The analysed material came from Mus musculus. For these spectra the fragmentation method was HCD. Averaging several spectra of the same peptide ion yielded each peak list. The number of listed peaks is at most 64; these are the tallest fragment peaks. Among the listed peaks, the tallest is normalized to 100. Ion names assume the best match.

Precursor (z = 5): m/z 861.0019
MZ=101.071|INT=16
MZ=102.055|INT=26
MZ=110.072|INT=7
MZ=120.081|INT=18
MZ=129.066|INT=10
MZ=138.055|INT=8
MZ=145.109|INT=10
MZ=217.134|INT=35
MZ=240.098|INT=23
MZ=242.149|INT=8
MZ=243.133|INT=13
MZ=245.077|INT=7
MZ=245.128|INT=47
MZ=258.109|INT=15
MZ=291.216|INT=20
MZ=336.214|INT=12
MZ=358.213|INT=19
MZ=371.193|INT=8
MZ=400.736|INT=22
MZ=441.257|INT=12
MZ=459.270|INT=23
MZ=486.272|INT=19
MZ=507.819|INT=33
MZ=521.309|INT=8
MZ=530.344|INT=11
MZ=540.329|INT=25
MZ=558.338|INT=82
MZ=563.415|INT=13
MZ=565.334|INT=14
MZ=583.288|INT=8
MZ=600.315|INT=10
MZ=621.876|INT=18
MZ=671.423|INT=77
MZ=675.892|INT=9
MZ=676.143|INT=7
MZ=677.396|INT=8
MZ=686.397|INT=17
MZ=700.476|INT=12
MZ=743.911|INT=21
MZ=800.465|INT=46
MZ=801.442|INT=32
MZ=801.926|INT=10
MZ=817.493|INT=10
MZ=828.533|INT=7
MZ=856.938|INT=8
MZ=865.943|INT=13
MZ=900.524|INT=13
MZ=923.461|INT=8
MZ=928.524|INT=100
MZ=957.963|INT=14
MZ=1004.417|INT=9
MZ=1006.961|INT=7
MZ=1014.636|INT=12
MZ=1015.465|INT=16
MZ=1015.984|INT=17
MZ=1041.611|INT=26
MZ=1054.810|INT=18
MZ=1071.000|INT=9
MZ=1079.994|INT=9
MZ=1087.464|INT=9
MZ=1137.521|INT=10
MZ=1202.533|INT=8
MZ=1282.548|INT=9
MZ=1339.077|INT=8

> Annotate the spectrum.
291.216 [y1 +K(+144.10)]; 563.415 [y2 +K(+144.10)]; 700.476 [y3 +H]; 828.533 [y4 +Q]; 1014.636 [y6 +SV]; 507.819 [y6(2+)]; 565.334 [y7(2+) +D]; 621.876 [y8(2+) +L]; 686.397 [y9(2+) +E]; 743.911 [y10(2+) +D]; 865.943 [y12(2+) +ED]; 923.461 [y13(2+) +D]; 1006.961 [y14(2+) +S(+79.97)]; 1087.464 [y24(3+)]; 459.270 [b4]; 558.338 [b5 +V]; 671.423 [b6 +L]; 800.465 [b7 +E]; 928.524 [b8 +Q]; 1041.611 [b9 +I]; 677.396 [y9-H2O(2+)]; 856.938 [y12-H2O(2+)]; 957.963 [y14-H3PO4(2+)]; 1137.521 [y17-H3PO4(2+)]; 1339.077 [y20-H3PO4(2+)]; 441.257 [b4-H2O]; 540.329 [b5-H2O]; 530.344 [a5]; 900.524 [a8]; 217.134 [internal PF-CO]; 240.098 [internal EQ-H2O]; 242.149 [internal QI]; 243.133 [internal LE]; 245.077 [internal ED]; 245.128 [internal PF]; 258.109 [internal EQ]; 358.213 [internal IPF]; 371.193 [internal LEQ]; 486.272 [internal QIPF]; 600.315 [internal PFLQN]; 101.071 [imm Q]; 102.055 [imm E]; 110.072 [imm H]; 120.081 [imm F]; 145.109 [tag ion]

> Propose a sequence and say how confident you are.
(+144.10)-LGGSVLEQIPFLQNC(+57.02)EDEDS(+79.97)DEDDELDSVQHK(+144.10)K(+144.10) [0.99]

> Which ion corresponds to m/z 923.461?
The m/z 923.461 peak is y13(2+), meaning the last 13 residues (DEDDELDSVQHKK), charge 2+.

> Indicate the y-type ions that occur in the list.
y1, y2, y3, y4, y6, y7, y8, y9, y10, y12, y13, y14 and y24.

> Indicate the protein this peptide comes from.
Striatin-4 (Strn4, P58404), residues 257 to 289.